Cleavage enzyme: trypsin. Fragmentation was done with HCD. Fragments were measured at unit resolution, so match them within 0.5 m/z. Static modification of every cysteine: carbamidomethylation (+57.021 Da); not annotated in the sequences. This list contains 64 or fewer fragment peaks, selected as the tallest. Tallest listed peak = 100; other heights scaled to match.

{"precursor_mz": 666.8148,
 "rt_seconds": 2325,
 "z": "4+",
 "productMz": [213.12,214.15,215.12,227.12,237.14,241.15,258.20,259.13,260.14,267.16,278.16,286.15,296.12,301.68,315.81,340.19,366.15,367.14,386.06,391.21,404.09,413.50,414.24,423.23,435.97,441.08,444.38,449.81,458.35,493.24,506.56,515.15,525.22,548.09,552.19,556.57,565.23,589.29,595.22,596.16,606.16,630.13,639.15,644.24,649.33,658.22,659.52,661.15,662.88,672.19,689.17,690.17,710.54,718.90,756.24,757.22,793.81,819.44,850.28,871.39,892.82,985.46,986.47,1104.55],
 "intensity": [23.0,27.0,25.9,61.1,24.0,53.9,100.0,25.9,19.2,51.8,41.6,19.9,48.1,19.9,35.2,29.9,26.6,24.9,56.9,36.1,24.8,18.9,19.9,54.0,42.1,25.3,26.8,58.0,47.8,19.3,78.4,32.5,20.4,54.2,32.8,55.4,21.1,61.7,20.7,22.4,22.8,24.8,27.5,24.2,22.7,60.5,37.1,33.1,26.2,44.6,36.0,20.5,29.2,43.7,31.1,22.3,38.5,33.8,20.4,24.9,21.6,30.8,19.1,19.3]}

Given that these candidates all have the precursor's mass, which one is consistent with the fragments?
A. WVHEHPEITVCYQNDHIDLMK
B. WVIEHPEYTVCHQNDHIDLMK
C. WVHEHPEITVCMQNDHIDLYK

Result: A, WVHEHPEITVCYQNDHIDLMK.

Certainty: very strong, 99%
Peak annotations: 258.20 a2, 423.23 b3, 458.35 b7(2+), 718.90 y11(2+), 278.16 y2, 793.81 y19(3+), 659.52 y16(3+), 391.21 y3, 552.19 b4, 985.46 y8, 639.15 y10(2+), 871.39 y7, 565.23 b9(2+), 286.15 b2, 493.24 y8(2+), 986.47 y8 M+1